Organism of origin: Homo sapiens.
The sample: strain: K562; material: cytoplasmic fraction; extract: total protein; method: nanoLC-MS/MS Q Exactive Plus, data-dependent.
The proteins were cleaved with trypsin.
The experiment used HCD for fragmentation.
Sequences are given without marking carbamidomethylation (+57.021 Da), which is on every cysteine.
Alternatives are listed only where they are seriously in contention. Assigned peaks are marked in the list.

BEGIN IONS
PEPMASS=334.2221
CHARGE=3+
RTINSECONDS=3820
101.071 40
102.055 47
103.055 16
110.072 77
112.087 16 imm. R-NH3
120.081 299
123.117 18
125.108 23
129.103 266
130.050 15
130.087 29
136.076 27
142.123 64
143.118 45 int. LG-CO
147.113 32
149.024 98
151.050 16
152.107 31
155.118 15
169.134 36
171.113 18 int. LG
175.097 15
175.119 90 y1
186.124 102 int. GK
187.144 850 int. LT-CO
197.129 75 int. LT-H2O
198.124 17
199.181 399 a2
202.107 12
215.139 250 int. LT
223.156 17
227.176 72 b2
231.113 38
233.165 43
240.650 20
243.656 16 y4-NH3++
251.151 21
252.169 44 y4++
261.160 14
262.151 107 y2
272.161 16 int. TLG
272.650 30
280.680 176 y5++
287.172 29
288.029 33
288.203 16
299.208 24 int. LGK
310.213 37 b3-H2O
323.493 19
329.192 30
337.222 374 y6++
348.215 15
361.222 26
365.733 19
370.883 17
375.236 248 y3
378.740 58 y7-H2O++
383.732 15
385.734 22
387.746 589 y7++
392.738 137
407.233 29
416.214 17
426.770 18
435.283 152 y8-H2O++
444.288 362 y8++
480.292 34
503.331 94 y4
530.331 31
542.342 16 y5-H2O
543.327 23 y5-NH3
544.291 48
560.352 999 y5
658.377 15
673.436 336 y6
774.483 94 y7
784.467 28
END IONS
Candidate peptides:
#1 ILTLGKLSR - 0.99
Formula: C45H85N13O12 | Error: +0.4 ppm | Intensity explained: 74% | Backbone bonds with an ion: 8 of 8 | Species: Homo sapiens